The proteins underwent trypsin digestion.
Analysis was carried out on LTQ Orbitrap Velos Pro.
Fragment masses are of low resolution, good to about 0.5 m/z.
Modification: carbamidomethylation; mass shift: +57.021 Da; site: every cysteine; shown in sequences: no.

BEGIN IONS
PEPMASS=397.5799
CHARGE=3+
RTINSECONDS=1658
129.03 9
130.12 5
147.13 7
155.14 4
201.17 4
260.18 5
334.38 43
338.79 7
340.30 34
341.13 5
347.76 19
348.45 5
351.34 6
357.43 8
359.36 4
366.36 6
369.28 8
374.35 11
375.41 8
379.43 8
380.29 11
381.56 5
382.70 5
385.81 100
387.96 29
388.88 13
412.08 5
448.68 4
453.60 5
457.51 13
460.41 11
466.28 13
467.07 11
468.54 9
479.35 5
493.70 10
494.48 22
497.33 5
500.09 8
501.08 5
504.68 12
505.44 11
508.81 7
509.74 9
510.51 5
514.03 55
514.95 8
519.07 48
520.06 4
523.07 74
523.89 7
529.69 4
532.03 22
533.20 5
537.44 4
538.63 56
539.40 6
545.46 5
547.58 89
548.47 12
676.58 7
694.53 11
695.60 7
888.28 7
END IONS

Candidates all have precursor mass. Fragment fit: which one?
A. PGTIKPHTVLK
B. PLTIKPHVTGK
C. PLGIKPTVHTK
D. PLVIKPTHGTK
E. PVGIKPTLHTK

A, PGTIKPHTVLK.

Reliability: 99%
What each peak is: 547.58 -> y10(2+) | 523.07 -> b10(2+) | 514.03 -> b10-18(2+) | 519.07 -> y9(2+) | 347.76 -> y6(2+) | 466.28 -> b9(2+) | 457.51 -> b9-18(2+) | 694.53 -> y6 | 460.41 -> y4 | 468.54 -> y8(2+) | 357.43 -> b7-18(2+) | 369.28 -> b4 | 147.13 -> y1 | 366.36 -> b7(2+) | 497.33 -> b5 | 260.18 -> y2 | 479.35 -> b5-18 | 155.14 -> b2 | 359.36 -> y3